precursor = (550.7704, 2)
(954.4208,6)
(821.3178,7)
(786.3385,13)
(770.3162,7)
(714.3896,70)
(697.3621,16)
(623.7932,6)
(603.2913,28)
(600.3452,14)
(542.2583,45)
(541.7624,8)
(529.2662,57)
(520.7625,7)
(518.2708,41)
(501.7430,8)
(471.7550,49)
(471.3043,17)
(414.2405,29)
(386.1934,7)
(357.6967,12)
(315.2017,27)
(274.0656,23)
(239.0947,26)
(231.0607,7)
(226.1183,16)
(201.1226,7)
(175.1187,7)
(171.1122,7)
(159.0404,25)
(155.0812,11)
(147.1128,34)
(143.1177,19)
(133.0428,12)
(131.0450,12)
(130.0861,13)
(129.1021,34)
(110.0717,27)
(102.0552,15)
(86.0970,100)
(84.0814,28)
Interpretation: [Carbamyl]-DDLNERPAK
Conf.: 99%
Runners-up: nothing close
Elemental formula: C44H73N15O18; Error: +0.4 ppm; Share of listed intensity explained: 67%; Source protein: Transcriptional repressor NF-X1 (NFX1, Q12986); Protein positions: 284-292; Measured neutral mass: 1099.526 Da; Stretches of unproven order: P7-A8
Fragment assignments:
84.0814	Imm-K-NH3
86.0970	Imm-L/I
102.0552	Imm-E
129.1021	y1-H2O
130.0861	y1-NH3
131.0450	a1
147.1128	y1
159.0404	b1
201.1226	y2-NH3
274.0656	b2
315.2017	y3
357.6967	y6++
414.2405	y7++
471.3043	y4
471.7550	y8++
541.7624	precursor-H2O++
542.2583	precursor-NH3++
600.3452	y5
697.3621	y6-NH3
714.3896	y6
786.3385	b6
954.4208	b8

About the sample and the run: The sample originates from Homo sapiens. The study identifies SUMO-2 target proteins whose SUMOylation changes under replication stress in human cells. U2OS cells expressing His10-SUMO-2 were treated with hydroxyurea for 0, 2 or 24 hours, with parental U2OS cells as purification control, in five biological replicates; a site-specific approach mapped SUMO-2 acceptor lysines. Recorded for this sample: strain: U2OS; extract: His10-SUMO-2 conjugate purification (denaturing). Cleavage enzyme: trypsin. Fragmented using HCD.